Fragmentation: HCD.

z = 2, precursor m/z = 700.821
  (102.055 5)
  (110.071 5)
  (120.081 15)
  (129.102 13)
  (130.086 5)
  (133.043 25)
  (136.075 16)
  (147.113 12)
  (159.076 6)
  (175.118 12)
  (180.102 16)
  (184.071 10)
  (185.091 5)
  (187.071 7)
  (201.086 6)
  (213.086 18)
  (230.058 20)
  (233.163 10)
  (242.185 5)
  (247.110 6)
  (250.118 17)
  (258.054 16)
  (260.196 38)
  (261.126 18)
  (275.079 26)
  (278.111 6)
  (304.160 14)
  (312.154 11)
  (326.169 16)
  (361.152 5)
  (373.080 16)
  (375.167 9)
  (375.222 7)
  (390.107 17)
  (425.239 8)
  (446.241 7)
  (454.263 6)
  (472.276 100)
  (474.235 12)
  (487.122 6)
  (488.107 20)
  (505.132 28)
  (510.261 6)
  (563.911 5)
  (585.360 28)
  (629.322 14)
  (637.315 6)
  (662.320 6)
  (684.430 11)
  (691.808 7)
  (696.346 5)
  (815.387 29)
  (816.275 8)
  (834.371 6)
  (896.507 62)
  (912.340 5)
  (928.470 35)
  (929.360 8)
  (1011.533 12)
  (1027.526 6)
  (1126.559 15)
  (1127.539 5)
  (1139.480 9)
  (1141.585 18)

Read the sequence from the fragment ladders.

The precursor, m/z 700.821 with charge state 2+, has neutral mass 1399.627 Da.

y fragments, read from the C-terminus, starting with one water and one proton (19.018):
y1 147.113: +128.095 = K
y2 260.196: +113.083 = L/I
y3 375.222: +115.026 = D
y4 472.276: +97.054 = P
y5 585.360: +113.084 = L/I
y6 684.430: +99.070 = V
y8 896.507: +212.077 = a mass that would fit D + P
y9 1011.533: +115.026 = D
y10 1126.559: +115.026 = D
Last y ion to whole peptide (MH+): 274.08 = a mass that would fit C(+57.02) + N

b ladder (N-terminus first), start = proton (1.007):
b2 275.079: +274.072 = a mass that would fit C(+57.02) + N
b3 390.107: +115.028 = D
b4 505.132: +115.025 = D
b? 816.275: +311.143 = an open gap
b? 929.360: +113.085 = L/I

From these steps alone: <274.072>DD<212.077>VLPDLK. Read L as L or I.

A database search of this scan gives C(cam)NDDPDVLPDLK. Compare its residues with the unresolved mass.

Gap 274.072 -> C(cam)N (274.074)
Gap 212.077 -> PD (212.080)
Calculated mass 1399.629 Da; observed 1399.627 Da.

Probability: 0.99
Fragment matches: 472.276 is y4, 896.507 is y8, 260.196 is y2, 585.360 is y5, 505.132 is b4, 275.079 is b2, 133.043 is a1, 488.107 is b4-17, 213.086 is int DP, 390.107 is b3, 326.169 is int LPD, 258.054 is b2-17, 373.080 is b3-17, 1126.559 is y10, 129.102 is y1-18, 147.113 is y1, 1011.533 is y9, 684.430 is y6, 312.154 is int PDV, 929.360 is b8, 425.239 is int PDVL, 816.275 is b7, 691.808 is prec-18^2, 375.222 is y3, 487.122 is b4-18, 637.315 is int PDVLPD, 454.263 is y4-18, 912.340 is b8-17, 242.185 is y2-18, 130.086 is y1-17, 185.091 is int DP-28